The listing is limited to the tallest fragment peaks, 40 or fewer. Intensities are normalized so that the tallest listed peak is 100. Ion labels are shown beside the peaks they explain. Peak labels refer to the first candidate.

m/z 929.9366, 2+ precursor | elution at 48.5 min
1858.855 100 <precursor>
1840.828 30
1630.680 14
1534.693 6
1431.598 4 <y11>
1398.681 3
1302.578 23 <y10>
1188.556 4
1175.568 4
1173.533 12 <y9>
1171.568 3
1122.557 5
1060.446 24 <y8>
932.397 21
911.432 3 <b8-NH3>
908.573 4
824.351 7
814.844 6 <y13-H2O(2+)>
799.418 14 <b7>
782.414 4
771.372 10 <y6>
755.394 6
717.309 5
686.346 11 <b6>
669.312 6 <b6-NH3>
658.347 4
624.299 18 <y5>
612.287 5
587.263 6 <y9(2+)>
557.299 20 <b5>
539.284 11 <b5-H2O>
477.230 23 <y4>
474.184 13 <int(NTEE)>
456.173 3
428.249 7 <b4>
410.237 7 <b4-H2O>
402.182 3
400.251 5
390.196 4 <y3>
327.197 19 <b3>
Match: VINTEEIEC(+57.02)FFSENK - 0.99
Mods: carbamidomethylation on C9
Elemental formula: C81H123N19O29S
Monoisotopic mass: 1857.8455 Da
Error: +7.1 ppm
Cleavages seen: 9 of 14
Neutral mass: 1857.859 Da
Stretches of unproven order: V1-N3, E8-C9, E13-K15

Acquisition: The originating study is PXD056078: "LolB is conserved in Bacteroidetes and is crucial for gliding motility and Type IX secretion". Organism: Flavobacterium johnsoniae. Peptides were produced with trypsin as the protease. The data come from timsTOF Pro.